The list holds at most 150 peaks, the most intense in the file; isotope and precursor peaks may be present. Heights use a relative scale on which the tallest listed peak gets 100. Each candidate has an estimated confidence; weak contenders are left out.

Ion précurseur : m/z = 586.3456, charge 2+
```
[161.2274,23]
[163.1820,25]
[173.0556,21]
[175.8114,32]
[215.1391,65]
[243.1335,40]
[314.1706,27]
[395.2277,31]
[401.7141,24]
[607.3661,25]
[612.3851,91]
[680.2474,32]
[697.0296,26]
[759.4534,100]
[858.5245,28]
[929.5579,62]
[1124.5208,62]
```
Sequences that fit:
  ELAVFPIAGVR [fairly confident]
Mods: none
Calculated mass: 1170.6761 Da
Error: +0.5 ppm
Cleavages seen: 4 of 10
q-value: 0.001
Measured neutral mass: 1170.677 Da
Order taken from the database: E1-L2, P6-R11
Assignments: 612.3851 [y6]; 759.4534 [y7]; 858.5245 [y8]; 929.5579 [y9]; 243.1335 [b2]; 314.1706 [b3]; 395.2277 [b4-18]; 215.1391 [a2]

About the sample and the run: Protease: trypsin. Acquisition: HCD on Orbitrap Fusion.